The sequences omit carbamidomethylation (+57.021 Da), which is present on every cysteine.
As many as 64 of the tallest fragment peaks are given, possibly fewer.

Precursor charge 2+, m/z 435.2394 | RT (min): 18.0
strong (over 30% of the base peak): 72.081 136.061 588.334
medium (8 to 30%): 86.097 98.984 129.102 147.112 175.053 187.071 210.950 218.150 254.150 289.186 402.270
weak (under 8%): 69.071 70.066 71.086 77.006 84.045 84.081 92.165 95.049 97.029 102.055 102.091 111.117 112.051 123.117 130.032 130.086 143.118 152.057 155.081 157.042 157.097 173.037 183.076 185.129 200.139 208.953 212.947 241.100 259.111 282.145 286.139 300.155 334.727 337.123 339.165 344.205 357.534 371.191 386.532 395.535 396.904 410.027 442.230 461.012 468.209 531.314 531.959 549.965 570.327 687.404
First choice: [Gln->pyro-Glu]-QAVGEIAAK
Match probability: 99%
Modified residues: cyclisation to pyroglutamate on the N-terminus; Monoisotopic mass: 868.4654 Da; Intensity explained: 63%; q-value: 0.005; From protein: Large ribosomal subunit protein uL6 (rplF, B8H4E9); Organism: Caulobacter vibrioides; Order taken from the database: Q1-A2
Fragment ions:
imm(V) 72.081
y6 588.334
y4 402.270
y3 289.186
y2 218.150
GE internal 187.071
y1 147.112
imm(L/I) 86.097
a3 254.150
y1-H2O 129.102
a2 155.081
b2 183.076
b3 282.145
y5 531.314
GEI internal 300.155
y1-NH3 130.086
imm(K-NH3) 84.081
VGE internal 286.139
GEIA internal 371.191
VG internal 157.097
y7++ 344.205
b4 339.165
a1 84.045
imm(E) 102.055
y2-H2O 200.139
b5 468.209
y6-H2O 570.327
y7 687.404
IA internal 185.129

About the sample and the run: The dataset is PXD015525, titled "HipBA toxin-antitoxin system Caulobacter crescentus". organism=Caulobacter vibrioides NA1000. Sample conditions: strain: NA1000; material: cells; genotype: wild type; time: exponential phase; medium: PYE; extract: SCX fraction, IMAC phosphopeptide enrichment. Enzymatic digestion was performed using trypsin. Note that the data were acquired on Q Exactive with HCD fragmentation.